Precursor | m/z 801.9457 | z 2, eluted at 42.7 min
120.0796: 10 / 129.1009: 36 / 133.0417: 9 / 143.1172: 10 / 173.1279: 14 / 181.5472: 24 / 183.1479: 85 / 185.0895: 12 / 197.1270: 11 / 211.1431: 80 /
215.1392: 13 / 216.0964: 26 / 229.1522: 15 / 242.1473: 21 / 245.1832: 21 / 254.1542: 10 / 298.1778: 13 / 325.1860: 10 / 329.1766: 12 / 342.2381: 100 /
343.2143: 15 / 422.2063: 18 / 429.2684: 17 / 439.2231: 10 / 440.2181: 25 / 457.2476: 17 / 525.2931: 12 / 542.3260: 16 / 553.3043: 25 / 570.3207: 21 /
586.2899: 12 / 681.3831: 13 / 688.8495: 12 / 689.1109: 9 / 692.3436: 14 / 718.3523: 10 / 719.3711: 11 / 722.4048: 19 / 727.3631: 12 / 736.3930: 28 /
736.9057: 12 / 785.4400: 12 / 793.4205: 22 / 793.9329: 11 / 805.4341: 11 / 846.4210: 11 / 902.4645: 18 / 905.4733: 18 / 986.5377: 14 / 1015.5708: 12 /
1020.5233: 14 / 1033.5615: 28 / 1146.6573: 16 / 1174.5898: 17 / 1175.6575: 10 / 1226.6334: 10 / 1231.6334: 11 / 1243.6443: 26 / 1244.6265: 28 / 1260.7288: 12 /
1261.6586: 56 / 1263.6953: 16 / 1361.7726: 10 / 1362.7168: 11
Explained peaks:
y2 +LL: 245.1832
y3 +P: 342.2381
y4 +S: 429.2684
y8: 905.4733
y9 +K: 1033.5615
y10 +L: 1146.6573
y12 +TN: 1361.7726
y12(2+): 681.3831
b3 +AGI: 242.1473
b5 +TN: 457.2476
b6 +L: 570.3207
b9 +KKC(cam): 986.5377
b12 +STS: 1261.6586
b14(2+) +PL: 736.3930
y9-H2O: 1015.5708
b4-H2O: 325.1860
b5-H2O: 439.2231
b5-NH3: 440.2181
b6-NH3: 553.3043
b12-H2O: 1243.6443
b12-NH3: 1244.6265
a6: 542.3260
p-NH3(2+): 793.4205
int PL-CO: 183.1479
int SP: 185.0895
int IT-H2O: 197.1270
int PL: 211.1431
int IT: 215.1392
int TN: 216.0964
imm. C(cam): 133.0417
Proposed peptide: AGITNLKKC(cam)STSPLL (confidence 0.99)
Chemical formula: C69H123N19O22S
Theoretical neutral mass: 1601.8811 Da
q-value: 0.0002
Species: Homo sapiens

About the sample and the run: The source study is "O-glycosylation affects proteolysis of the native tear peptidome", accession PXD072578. organism=Homo sapiens. Experimental condition: material: tear fluid; extract: endogenous peptides (10 kDa filtrate). The workflow contained no protease digestion step. Instrument: Orbitrap Eclipse, HCD.